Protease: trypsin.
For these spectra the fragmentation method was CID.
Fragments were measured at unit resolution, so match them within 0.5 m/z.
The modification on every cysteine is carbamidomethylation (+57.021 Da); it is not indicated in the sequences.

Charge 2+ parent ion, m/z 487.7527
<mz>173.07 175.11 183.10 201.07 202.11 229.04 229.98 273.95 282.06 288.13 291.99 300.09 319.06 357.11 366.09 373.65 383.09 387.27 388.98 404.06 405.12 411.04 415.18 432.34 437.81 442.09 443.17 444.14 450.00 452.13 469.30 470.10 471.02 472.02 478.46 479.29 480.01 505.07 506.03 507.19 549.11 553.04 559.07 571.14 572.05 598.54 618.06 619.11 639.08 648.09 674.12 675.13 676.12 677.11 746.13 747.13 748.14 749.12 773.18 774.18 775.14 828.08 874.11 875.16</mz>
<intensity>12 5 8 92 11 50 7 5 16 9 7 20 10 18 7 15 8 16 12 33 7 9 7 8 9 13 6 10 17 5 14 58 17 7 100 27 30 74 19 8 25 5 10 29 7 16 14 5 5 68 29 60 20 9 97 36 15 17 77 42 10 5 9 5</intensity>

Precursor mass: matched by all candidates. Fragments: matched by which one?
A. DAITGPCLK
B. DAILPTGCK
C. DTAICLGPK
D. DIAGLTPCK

The answer is DIAGLTPCK, option D. Matched b and y ions stand at 4 for A, 4 for B, 3 for C and 12 for D.

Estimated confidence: confident, 99%
Peak annotations: {"y(3)": 404.06, "y(4)": 505.07, "y(5)": 618.06, "y(6)": 675.13, "y(7)": 746.13, "y(7)++": 373.65, "b(2)": 229.04, "b(3)": 300.09, "b(4)": 357.11, "b(5)": 470.10, "b(6)": 571.14, "b(8)": 828.08, "b(3)-H2O": 282.06, "b(5)-H2O": 452.13, "b(6)-H2O": 553.04, "a(2)": 201.07, "parent-H2O++": 478.46, "y(3) iso1": 405.12, "b(5) iso1": 471.02, "y(4) iso1": 506.03, "b(6) iso1": 572.05, "y(5) iso1": 619.11, "y(6) iso1": 676.12, "y(7) iso1": 747.13}